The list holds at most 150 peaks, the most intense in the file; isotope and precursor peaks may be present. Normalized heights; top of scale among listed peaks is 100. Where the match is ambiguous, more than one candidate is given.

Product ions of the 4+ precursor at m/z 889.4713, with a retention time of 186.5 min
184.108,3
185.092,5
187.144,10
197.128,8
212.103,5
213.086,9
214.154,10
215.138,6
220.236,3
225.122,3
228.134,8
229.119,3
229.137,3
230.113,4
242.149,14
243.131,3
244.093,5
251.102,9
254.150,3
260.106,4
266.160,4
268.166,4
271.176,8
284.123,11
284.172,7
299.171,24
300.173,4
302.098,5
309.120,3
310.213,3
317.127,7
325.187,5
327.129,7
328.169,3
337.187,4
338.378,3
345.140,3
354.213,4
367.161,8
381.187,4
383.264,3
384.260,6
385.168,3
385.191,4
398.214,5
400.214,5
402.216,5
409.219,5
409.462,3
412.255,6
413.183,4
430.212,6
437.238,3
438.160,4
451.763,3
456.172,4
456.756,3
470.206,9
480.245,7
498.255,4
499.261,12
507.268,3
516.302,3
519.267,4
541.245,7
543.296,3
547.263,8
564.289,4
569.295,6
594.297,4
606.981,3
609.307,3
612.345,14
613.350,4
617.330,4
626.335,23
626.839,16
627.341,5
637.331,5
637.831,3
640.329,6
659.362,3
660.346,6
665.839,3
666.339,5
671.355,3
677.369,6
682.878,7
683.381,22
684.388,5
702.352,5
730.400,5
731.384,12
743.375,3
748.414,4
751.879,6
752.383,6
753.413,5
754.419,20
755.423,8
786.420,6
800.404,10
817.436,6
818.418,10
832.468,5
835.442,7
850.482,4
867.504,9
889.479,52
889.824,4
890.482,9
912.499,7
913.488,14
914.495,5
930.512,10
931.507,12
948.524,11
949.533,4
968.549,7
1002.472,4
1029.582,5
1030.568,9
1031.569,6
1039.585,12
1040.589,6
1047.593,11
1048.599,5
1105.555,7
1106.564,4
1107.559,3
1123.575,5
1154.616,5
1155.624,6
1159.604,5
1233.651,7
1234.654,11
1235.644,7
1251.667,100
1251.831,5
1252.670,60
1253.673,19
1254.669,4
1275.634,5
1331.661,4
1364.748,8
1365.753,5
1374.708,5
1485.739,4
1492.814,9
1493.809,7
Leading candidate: QIGQHIASIVEDGATLQMGIGAIPDATLAALTNHK, very high
Calculated mass: 3553.8563 Da
Error: -0.0 ppm
Cleavages seen: 22 of 34
Source protein: 4-hydroxybutyrate coenzyme A transferase (cat2, Q8KGD9)
Position in protein: 191-225
Species: Chlorobaculum tepidum
Precursor neutral mass: 3553.856 Da
Order not shown by the fragments: Q1-I2, Q4-H5, E11-L16, Q17-I20, G21-A22, H34-K35
Matched peaks: 185.092 (int. PD-CO) | 187.144 (int. TL-CO) | 197.128 (int. TL-H2O) | 212.103 (int. GAT-H2O) | 213.086 (int. PD) | 214.154 (a2) | 215.138 (int. TL) | 225.122 (b2-NH3) | 228.134 (int. GIG) | 229.119 (int. VE) | 229.137 (int. GIG isotope) | 230.113 (int. GAT) | 242.149 (b2) | 244.093 (int. DGA) | 260.106 (int. QM) | 266.160 (y2-H2O) | 271.176 (a3) | 284.123 (int. PDA) | 284.172 (y2) | 299.171 (b3) | 300.173 (b3 isotope) | 302.098 (int. EDG) | 317.127 (int. QMG) | 345.140 (int. DGAT) | 381.187 (y3-NH3) | 385.168 (int. PDAT) | 398.214 (y3) | 409.219 (b4-H2O) | 430.212 (int. LQMG) | 498.255 (int. PDATL) | 499.261 (y4) | 547.263 (b5-NH3) | 564.289 (b5) | 569.295 (y11-NH3++) | 612.345 (y5) | 613.350 (y5 isotope) | 617.330 (y12-H2O++) | 626.335 (y12++) | 626.839 (y12++ isotope) | 627.341 (y12++ 2nd isotope) | 637.331 (b12-H2O++) | 637.831 (b12-H2O++ isotope) | 659.362 (b6-H2O) | 660.346 (b6-NH3) | 665.839 (b13-H2O++) | 666.339 (b13-H2O++ isotope) | 677.369 (b6) | 682.878 (y13++) | 683.381 (y6) | 684.388 (y6 isotope) | 730.400 (b7-H2O) | 731.384 (b7-NH3) | 748.414 (b7) | 751.879 (b15-H2O++) | 752.383 (b15-H2O++ isotope) | 754.419 (y7) | 755.423 (y7 isotope) | 817.436 (b16++) | 818.418 (b8-NH3) | 835.442 (b8) | 850.482 (y8-NH3) | 867.504 (y8) | 930.512 (b9-H2O) | 931.507 (b9-NH3) | 948.524 (b9) | 949.533 (b9 isotope) | 968.549 (y9) | 1029.582 (b10-H2O) | 1030.568 (b10-NH3) | 1031.569 (b10-NH3 isotope) | 1039.585 (y10) | 1040.589 (y10 isotope) | 1047.593 (b10) | 1048.599 (b10 isotope) | 1154.616 (y11) | 1155.624 (y11 isotope) | 1159.604 (b11-NH3) | 1233.651 (y12-H2O) | 1234.654 (y12-H2O isotope) | 1251.667 (y12) | 1252.670 (y12 isotope) | 1253.673 (y12 2nd isotope) | 1254.669 (y12 3rd isotope) | 1331.661 (b13-NH3) | 1364.748 (y13) | 1365.753 (y13 isotope) | 1492.814 (y15) | 1493.809 (y15 isotope)

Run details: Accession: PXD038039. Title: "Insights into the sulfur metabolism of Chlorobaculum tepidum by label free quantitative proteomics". Sample organism: Chlorobaculum tepidum TLS. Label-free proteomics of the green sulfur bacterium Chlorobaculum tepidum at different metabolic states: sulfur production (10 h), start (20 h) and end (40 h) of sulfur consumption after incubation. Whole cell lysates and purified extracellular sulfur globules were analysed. Recorded for this sample: material: whole cell lysate; time: 40 hours post incubation. Digest: trypsin. Fragmentation = HCD.